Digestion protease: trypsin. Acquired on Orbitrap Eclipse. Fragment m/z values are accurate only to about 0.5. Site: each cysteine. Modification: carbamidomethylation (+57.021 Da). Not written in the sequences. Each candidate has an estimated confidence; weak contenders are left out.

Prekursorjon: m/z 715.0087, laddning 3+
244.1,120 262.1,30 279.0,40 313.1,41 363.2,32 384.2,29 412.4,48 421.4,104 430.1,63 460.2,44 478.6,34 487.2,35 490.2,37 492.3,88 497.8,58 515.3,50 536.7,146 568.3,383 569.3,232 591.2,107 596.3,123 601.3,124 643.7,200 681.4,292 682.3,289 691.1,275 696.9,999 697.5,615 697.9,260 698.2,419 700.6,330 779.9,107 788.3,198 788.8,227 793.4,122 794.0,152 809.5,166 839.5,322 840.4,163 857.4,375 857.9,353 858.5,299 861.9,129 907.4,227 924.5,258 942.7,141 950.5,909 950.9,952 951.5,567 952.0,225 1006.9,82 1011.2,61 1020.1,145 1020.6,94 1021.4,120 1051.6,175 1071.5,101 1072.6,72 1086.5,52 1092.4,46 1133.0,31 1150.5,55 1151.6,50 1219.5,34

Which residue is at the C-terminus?
Residue: arginine (R).

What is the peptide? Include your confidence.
{"NESVQDAISKFDGALFMDR": "secure"}

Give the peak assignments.
421.4 is y3, 568.3 is y4, 681.4 is y5, 809.5 is y7, 924.5 is y8, 1071.5 is y9, 643.7 is y11²⁺, 700.6 is y12²⁺, 793.4 is y14²⁺, 857.9 is y15²⁺, 950.9 is y17²⁺, 244.1 is b2, 1072.6 is b10, 1219.5 is b11, 788.8 is b15²⁺, 861.9 is b16²⁺, 313.1 is b3-H2O, 412.4 is b4-H2O, 839.5 is b8-H2O, 601.3 is b11-H2O²⁺, 536.7 is b10²⁺ or y9²⁺, 907.4 is y16²⁺ or y8-NH3

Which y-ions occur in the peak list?
y3, y4, y5, y7, y8, y9, y11, y12, y14, y15 and y17.

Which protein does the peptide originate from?
Serine/arginine (SR)-type shuttling mRNA binding protein GBP2 (GBP2, P25555), residues 171 to 189.

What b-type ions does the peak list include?
b2, b10, b11, b15 and b16.